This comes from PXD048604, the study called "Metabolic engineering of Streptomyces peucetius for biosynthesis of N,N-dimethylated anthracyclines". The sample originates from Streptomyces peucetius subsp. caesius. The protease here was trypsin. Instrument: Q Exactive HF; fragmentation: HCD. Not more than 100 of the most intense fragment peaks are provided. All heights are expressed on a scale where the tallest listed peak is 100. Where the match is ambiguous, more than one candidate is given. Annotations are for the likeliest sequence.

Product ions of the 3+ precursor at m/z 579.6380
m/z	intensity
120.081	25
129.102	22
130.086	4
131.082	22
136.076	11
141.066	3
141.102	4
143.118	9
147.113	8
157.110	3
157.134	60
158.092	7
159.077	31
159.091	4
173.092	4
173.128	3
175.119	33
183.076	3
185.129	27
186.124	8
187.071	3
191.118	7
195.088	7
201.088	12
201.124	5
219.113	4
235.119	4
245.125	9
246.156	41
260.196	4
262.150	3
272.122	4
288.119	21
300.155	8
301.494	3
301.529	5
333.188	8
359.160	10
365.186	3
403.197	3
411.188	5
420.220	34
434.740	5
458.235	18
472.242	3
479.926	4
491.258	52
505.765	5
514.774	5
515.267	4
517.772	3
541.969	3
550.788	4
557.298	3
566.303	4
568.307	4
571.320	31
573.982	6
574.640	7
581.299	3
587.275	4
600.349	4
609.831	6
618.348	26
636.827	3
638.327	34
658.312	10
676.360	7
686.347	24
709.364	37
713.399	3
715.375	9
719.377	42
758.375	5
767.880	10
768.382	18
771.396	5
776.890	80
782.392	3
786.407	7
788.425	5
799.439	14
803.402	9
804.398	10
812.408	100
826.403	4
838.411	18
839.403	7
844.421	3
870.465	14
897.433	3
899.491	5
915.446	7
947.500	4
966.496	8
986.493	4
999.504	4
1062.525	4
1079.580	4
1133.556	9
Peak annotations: -
Suggested sequence: none found